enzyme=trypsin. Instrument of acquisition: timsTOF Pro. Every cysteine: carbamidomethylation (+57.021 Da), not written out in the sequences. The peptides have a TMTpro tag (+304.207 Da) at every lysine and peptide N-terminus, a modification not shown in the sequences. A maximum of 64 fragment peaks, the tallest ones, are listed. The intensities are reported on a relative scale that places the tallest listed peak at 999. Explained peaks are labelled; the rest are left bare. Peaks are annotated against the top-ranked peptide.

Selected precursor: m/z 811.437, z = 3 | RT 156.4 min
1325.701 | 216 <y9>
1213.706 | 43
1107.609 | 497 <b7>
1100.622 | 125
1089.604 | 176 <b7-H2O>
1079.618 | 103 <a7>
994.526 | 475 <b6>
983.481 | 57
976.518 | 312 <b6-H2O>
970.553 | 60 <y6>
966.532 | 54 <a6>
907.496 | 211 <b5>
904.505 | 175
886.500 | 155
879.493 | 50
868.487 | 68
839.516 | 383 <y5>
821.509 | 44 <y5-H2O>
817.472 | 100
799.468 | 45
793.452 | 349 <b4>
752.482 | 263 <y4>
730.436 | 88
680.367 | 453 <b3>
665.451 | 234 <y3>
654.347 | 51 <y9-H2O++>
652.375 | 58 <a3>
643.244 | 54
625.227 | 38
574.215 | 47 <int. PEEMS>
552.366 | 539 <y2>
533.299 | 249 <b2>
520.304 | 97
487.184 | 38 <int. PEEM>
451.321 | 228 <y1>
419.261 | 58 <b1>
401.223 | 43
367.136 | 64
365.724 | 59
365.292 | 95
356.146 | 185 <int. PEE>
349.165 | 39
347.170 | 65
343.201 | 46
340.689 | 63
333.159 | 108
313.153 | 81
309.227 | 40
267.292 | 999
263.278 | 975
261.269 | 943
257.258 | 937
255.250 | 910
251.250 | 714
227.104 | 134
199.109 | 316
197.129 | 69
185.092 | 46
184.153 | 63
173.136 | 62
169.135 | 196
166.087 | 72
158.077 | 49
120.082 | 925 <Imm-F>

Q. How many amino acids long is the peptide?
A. Peptide length = 16 residues.

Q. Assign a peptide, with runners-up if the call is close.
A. NNFLNSLPEEMSSLTK
Estimated confidence: 99%

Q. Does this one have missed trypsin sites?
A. Zero.

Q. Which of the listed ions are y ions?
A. y1, y2, y3, y4, y5, y6 and y9.

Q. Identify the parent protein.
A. Leucine-rich repeat-containing protein 40 (H671_1g2558, A0A061IMK9), residues 481 to 496; it is shared, with other genes numbering 1.

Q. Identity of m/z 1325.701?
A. That's y9 at m/z 1325.701, in other words the last 9 residues (PEEMSSLTK), charge 1+.